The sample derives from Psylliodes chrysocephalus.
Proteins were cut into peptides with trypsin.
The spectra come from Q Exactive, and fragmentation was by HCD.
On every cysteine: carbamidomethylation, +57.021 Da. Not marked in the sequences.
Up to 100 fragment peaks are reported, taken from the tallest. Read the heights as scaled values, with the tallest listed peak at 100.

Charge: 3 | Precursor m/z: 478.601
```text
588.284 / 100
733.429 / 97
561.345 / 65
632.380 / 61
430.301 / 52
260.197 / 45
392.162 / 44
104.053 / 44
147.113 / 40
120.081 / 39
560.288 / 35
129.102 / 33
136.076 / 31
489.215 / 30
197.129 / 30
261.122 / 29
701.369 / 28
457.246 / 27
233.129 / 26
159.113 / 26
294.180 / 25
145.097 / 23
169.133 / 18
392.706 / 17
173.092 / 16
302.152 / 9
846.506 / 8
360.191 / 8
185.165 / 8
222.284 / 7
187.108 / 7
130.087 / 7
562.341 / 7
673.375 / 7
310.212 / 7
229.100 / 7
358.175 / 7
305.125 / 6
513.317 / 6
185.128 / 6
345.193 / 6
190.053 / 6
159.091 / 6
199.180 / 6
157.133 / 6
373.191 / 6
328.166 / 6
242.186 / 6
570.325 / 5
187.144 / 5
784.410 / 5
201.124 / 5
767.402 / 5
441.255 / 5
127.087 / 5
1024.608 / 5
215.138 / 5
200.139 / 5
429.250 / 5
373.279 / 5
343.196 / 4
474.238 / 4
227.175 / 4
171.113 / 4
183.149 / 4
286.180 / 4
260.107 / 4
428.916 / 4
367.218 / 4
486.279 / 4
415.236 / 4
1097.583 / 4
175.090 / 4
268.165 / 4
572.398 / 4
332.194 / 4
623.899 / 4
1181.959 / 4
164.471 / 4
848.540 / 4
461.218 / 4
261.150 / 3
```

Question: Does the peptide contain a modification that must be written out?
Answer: The answer is no.

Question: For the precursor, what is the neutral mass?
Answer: Using (m/z − 1.00728) × 3, the mass is 1432.781 Da.

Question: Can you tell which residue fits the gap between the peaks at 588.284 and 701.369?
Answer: The distance between the peaks is 113.085, which fits the residue mass of leucine or isoleucine (L/I), 113.084.

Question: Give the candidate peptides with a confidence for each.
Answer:
1. MPYPVITAMGILK	0.99

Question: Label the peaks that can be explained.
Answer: 104.053 (imm M); 129.102 (y1-18); 130.087 (y1-17); 136.076 (imm Y); 145.097 (internal TA-28); 147.113 (y1); 169.133 (internal PV-28); 171.113 (internal GI); 173.092 (internal TA); 187.144 (y3^2+); 197.129 (internal PV); 199.180 (internal IL-28); 215.138 (internal IT); 227.175 (internal IL); 229.100 (b2); 233.129 (internal PY-28); 242.186 (y2-18); 260.107 (internal AMG); 260.197 (y2); 261.122 (internal PY); 302.152 (internal MGI); 310.212 (internal PVI); 358.175 (internal PYP); 360.191 (internal YPV); 367.218 (y7^2+); 373.191 (internal AMGI); 373.279 (y3); 392.162 (b3); 415.236 (internal MGIL); 430.301 (y4); 457.246 (internal PYPV); 461.218 (a4); 489.215 (b4); 560.288 (a5); 561.345 (y5); 570.325 (internal PYPVI); 588.284 (b5); 632.380 (y6); 673.375 (a6); 701.369 (b6); 733.429 (y7); 784.410 (b7-18); 846.506 (y8); 1024.608 (y10-18)

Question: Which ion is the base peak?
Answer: m/z 588.284 = b5; the first 5 residues (MPYPV), charge 1+.

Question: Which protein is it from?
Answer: fumarate hydratase (PSYICH_LOCUS5614, A0A9P0GC51), residues 79 to 91.